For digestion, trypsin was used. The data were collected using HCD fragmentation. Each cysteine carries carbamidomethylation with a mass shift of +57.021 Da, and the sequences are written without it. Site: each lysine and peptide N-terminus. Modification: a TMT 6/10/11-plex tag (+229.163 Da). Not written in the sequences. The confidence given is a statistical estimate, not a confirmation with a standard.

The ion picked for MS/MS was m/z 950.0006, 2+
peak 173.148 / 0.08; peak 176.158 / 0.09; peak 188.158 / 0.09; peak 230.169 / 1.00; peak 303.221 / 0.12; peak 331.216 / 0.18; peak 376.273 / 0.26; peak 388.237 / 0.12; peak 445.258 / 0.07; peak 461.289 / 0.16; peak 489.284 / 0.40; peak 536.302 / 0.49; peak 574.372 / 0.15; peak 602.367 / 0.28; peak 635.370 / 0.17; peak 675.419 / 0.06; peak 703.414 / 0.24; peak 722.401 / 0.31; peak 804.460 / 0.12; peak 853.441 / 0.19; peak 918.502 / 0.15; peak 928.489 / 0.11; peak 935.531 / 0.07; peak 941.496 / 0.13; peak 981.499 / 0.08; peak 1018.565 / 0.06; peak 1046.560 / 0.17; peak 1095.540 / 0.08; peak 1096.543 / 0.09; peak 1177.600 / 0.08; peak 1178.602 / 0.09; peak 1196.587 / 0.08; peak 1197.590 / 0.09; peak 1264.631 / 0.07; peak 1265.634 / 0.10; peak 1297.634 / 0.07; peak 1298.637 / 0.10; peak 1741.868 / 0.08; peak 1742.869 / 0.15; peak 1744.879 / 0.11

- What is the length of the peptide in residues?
  The peptide has 13 residues.

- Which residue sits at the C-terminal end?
  It is lysine (K).

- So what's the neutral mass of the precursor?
  By the relation M = (m/z − 1.00728) × 2, M is 1897.987 Da.

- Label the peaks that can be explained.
  376.273	y1
536.302	y2
635.370	y3
722.401	y4
853.441	y5
981.499	y6
1095.540	y7
1196.587	y8
1297.634	y9
331.216	b1
388.237	b2
489.284	b3
602.367	b4
703.414	b5
804.460	b6
918.502	b7
1046.560	b8
1177.600	b9
1264.631	b10
303.221	a1
461.289	a3
574.372	a4
675.419	a5
1018.565	a8
941.496	prec-NH3 2+
230.169	tag ion
1096.543	y7 isotope
1178.602	b9 isotope
1197.590	y8 isotope
1265.634	b10 isotope
1298.637	y9 isotope

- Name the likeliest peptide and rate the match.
  TGTLTTNQMSVCK, probability 0.99

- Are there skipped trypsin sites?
  Count: 0.

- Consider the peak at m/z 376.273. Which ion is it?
  The signal at m/z 376.273 is annotated y1: the last residue (K), charge 1+.